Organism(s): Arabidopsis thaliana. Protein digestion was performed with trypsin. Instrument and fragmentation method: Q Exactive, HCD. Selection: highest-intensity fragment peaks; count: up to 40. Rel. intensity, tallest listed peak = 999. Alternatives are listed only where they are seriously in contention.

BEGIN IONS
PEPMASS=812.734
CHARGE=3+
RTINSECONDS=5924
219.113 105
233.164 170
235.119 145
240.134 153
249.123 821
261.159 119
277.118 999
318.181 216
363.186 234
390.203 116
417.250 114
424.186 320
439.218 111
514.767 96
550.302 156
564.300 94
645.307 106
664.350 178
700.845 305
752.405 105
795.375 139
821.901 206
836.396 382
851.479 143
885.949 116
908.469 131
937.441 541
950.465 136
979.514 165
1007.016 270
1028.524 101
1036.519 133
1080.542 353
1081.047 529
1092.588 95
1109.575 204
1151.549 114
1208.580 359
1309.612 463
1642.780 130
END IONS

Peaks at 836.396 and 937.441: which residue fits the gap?
The distance between the peaks is 101.045, which fits the residue mass of threonine (T), 101.048.

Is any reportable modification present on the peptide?
No, nothing to report.

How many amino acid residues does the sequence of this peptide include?
It has 22 residues.

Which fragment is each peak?
363.186,y3
664.350,y6
836.396,y8
937.441,y9
1036.519,y10
1151.549,y11
1208.580,y12
1309.612,y13
1642.780,y16
821.901,y16(2+)
885.949,y17(2+)
950.465,y18(2+)
1007.016,y19(2+)
1080.542,y20(2+)
277.118,b2
424.186,b3
1028.524,b8
514.767,b8(2+)
564.300,b9(2+)
700.845,b12(2+)
1081.047,b20(2+)
1109.575,b9-H2O
249.123,a2
233.164,FL-CO internal
235.119,PH internal
261.159,FL internal
390.203,EFL internal

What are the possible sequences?
FEFLEKPHVTGDVTGDTTVSEK
Confidence in the match: 0.99
Competing matches: -